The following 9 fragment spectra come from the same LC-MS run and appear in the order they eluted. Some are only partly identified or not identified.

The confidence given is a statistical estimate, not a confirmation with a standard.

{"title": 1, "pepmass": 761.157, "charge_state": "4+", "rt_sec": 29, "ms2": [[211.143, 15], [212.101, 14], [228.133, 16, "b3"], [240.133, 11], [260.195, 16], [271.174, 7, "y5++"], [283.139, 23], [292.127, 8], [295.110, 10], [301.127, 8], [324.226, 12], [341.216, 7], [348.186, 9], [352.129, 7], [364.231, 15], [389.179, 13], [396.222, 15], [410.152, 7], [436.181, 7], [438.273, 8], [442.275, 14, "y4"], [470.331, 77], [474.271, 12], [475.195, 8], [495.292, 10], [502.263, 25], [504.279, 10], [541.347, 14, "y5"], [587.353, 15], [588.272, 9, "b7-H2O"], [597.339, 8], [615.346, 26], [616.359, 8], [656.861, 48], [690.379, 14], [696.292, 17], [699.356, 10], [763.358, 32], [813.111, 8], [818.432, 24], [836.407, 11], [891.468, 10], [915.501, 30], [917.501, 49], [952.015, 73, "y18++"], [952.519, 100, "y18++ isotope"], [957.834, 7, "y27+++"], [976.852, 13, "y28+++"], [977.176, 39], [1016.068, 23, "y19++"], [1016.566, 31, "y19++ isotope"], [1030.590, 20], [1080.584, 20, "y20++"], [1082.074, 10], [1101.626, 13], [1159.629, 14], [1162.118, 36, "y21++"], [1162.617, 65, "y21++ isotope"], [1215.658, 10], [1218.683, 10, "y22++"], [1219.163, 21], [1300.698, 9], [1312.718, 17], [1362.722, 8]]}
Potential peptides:
#1 IGGAGSYIYEKPSAERPQVTGPIEVPVAR: probable

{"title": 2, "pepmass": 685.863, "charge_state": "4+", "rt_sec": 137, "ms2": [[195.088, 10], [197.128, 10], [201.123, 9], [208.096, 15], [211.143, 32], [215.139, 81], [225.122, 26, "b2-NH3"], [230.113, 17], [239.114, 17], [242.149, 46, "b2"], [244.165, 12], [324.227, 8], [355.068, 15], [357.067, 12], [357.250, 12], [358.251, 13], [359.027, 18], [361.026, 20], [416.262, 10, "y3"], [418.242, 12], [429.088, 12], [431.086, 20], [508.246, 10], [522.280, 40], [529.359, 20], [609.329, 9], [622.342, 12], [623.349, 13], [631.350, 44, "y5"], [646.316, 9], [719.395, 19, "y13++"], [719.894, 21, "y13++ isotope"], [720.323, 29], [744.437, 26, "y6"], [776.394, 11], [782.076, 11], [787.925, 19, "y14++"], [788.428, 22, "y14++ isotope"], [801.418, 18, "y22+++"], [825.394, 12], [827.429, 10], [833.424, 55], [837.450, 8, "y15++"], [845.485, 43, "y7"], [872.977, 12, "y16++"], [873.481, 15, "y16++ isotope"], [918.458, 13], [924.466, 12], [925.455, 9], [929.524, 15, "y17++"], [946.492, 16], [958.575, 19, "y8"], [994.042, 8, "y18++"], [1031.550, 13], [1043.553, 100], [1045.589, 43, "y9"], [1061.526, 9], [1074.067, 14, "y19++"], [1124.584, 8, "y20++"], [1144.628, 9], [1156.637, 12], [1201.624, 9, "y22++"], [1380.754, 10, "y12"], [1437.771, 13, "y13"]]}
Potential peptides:
#1 LQPGPTC(cam)Q(deam)LAVHGPTHSLTLSQLQR: probable
#2 LQPGPTC(cam)QLAVHGPTHSLTLSQLQR via the M+1 peak: outside chance

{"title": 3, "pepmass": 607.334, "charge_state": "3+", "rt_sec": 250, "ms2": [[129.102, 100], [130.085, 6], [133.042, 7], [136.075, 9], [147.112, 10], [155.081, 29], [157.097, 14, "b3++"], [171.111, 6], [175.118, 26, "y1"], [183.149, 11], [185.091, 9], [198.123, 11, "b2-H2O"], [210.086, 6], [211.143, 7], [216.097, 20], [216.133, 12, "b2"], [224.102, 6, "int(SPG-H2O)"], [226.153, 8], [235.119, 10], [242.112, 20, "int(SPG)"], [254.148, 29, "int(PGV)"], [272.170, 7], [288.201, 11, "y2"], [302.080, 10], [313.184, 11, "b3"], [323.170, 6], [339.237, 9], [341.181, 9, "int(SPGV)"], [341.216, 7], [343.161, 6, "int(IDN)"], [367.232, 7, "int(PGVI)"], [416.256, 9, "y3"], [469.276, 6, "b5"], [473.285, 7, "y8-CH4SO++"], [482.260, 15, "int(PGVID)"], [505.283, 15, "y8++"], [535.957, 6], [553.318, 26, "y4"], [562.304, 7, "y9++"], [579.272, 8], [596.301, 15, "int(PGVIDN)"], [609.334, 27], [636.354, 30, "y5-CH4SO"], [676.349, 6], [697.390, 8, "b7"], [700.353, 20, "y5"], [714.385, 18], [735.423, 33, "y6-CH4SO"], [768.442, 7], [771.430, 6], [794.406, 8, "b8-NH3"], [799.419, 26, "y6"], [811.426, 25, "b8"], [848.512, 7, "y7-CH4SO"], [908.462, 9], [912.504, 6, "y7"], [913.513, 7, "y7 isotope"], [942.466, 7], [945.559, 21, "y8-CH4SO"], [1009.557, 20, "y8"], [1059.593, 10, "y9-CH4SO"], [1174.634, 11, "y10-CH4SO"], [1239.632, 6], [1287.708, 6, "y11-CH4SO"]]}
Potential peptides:
#1 KSPGVIDNPLVM(ox)HQLR: secure

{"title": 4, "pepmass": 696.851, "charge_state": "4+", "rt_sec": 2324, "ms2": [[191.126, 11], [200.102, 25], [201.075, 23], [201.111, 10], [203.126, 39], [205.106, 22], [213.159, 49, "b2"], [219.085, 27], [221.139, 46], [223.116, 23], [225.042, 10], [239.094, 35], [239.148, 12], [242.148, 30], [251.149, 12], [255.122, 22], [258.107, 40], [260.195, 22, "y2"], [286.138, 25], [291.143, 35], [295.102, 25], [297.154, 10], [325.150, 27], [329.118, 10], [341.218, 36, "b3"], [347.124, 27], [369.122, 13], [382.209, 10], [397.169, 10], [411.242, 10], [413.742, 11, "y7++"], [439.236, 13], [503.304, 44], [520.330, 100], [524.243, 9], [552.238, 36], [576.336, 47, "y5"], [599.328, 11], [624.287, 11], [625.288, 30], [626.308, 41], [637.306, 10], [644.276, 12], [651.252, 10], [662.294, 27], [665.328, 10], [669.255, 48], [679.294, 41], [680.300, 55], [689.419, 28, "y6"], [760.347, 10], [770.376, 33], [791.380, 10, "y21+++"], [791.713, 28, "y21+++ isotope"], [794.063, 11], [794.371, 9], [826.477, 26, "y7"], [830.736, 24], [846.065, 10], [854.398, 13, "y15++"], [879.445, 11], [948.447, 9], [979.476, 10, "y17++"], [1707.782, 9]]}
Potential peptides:
#1 VIQAPSETHITTTDQM(ox)GMHISTQIK via the M+1 peak: uncertain
#2 VIQAPSETHITTTDQMGM(ox)HISTQIK via the M+1 peak: outside chance

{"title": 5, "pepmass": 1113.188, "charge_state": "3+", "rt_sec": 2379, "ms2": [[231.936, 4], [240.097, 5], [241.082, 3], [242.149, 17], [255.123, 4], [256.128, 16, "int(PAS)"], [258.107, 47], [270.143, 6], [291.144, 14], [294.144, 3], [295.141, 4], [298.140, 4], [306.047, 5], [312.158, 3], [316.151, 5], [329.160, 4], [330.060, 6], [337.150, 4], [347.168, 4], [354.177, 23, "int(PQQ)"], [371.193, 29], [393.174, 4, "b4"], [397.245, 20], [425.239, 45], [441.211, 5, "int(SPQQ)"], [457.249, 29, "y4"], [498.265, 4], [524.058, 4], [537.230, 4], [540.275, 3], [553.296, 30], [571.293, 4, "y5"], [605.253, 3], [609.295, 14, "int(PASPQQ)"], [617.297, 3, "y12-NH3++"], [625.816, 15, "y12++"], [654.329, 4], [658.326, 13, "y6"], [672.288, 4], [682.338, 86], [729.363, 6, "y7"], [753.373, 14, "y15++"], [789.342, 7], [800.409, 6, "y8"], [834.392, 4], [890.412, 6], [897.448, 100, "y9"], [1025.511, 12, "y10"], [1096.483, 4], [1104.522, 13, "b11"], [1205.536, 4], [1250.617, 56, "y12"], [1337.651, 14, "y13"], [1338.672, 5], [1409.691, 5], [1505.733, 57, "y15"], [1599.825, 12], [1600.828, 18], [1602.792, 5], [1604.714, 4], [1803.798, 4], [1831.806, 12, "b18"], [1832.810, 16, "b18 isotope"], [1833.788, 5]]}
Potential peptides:
#1 FSASSTVSSHITM(ox)SSSAFPASPQQPAASNPGQR via the M+1 peak: probable

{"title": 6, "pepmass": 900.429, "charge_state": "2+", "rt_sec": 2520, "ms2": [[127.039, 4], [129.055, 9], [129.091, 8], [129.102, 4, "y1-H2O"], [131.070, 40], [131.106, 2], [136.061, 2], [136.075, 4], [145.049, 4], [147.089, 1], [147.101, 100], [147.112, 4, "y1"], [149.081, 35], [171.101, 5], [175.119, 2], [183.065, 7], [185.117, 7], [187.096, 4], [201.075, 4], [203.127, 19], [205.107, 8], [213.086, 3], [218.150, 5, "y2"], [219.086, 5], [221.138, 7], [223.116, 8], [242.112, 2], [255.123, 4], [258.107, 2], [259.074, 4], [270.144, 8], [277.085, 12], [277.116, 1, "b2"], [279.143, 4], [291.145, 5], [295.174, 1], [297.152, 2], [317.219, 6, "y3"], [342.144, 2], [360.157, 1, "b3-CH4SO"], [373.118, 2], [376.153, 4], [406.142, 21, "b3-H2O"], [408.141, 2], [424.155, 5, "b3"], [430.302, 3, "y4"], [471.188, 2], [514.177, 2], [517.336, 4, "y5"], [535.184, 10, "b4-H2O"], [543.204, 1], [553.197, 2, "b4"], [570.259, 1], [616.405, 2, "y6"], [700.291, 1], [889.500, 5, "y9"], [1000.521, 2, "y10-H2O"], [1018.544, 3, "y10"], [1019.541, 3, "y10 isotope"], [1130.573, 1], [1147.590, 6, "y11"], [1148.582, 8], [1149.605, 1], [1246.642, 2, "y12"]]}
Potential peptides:
#1 EFM(ox)EVEEGTDVSIVAK via the M+1 peak: secure

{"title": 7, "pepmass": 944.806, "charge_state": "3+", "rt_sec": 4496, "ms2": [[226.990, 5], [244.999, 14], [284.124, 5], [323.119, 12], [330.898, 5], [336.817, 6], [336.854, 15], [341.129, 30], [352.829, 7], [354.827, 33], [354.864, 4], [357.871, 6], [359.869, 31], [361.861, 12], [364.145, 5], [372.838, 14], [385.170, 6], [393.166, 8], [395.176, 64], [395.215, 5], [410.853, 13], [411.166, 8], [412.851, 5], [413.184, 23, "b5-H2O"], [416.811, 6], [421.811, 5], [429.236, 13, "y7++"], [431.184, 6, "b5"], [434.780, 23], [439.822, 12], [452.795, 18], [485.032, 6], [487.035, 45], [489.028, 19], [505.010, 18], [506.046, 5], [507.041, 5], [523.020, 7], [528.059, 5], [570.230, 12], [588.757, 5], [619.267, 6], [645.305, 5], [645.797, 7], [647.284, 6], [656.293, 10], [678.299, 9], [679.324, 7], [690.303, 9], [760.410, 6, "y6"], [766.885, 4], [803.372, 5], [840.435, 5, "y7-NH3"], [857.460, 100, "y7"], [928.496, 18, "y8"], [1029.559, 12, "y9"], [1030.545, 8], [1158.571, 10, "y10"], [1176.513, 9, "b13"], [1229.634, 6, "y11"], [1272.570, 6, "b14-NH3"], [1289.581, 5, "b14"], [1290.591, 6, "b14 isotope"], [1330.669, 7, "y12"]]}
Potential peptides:
#1 ATNGSGQATSTAELLVTAETAPPNFVQR via the M+1 peak: probable

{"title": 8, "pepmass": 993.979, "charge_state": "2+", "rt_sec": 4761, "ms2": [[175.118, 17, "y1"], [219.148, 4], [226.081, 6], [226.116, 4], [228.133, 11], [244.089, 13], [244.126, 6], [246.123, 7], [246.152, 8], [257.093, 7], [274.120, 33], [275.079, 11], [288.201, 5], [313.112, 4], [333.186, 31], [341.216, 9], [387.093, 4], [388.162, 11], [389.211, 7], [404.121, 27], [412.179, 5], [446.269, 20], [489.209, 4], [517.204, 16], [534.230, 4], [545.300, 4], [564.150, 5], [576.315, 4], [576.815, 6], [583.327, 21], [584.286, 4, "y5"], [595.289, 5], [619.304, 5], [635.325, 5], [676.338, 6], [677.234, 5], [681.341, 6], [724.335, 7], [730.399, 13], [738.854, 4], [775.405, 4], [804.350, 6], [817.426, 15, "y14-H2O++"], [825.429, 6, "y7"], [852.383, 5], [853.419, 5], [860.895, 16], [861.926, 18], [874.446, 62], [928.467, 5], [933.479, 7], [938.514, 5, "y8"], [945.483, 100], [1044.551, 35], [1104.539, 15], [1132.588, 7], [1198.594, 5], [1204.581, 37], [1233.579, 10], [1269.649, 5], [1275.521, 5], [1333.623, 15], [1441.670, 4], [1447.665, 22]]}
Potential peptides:
#1 M(ox)EGDLNEIEIQLSHANR via the M+2 peak: uncertain
#2 EEEQLRQERDEEQLR: outside chance

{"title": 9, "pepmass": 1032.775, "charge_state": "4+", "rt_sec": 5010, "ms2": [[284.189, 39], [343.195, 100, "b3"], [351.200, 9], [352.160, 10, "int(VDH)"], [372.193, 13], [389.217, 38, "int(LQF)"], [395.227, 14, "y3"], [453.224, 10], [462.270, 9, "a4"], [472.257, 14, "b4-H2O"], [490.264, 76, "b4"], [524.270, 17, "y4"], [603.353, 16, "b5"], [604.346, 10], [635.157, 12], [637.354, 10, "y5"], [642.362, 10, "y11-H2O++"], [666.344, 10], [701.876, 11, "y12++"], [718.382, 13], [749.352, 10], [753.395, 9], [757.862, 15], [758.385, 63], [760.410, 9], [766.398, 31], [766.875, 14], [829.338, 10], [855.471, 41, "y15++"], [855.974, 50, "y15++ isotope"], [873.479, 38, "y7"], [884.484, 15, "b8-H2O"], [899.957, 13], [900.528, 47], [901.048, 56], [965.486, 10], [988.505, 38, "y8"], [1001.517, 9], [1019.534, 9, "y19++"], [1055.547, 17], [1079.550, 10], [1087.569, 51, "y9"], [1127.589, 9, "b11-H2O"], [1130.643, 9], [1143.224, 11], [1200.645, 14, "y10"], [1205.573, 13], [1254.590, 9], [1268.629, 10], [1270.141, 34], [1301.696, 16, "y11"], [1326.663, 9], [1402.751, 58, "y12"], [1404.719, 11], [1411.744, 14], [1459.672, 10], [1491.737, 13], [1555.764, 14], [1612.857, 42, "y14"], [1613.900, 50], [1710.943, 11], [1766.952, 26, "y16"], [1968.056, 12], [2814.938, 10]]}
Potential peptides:
#1 TLQFIVAEDGAC(cam)GLIYEHAAAEGPPITTLVDHVIEFTK via the M+2 peak: probable

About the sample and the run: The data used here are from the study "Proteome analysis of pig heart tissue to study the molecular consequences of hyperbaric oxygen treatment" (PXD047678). The sample under study is from Sus scrofa domesticus. Sample conditions: material: heart tissue (left ventricle); treatment: control (normobaric ventilation); extract: Triton X-100 soluble supernatant. enzyme=trypsin. Fragmentation was carried out by HCD, with Q Exactive as the instrument.